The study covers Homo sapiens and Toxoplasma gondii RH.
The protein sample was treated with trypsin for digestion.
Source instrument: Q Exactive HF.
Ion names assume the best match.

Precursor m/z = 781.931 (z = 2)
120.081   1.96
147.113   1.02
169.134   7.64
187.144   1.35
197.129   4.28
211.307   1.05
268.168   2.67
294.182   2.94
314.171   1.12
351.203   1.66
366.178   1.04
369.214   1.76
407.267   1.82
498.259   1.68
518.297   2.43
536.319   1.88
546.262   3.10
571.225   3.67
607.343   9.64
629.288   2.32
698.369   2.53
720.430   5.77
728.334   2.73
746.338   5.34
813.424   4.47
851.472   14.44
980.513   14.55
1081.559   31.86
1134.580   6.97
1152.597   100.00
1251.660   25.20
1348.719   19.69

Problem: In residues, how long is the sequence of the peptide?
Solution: Peptide length = 14 residues.

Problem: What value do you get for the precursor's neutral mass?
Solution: Mass (neutral) 1561.847 Da, computed as (m/z − 1.00728) × 2.

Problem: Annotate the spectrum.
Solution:
  147.113 y1
  294.182 y2
  407.267 y3
  607.343 y5
  720.430 y6
  851.472 y7
  980.513 y8
  1081.559 y9
  1152.597 y10
  1251.660 y11
  1348.719 y12
  518.297 y4-H2O
  1134.580 y10-H2O
  197.129 b2-H2O
  187.144 a2
  268.168 internal-PVA
  314.171 internal-LAE
  369.214 internal-TPVA
  498.259 internal-PVATE
  120.081 imm. F

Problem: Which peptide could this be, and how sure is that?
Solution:
1. LTPVATEMLAELFK [0.99]

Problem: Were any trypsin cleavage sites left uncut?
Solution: None present.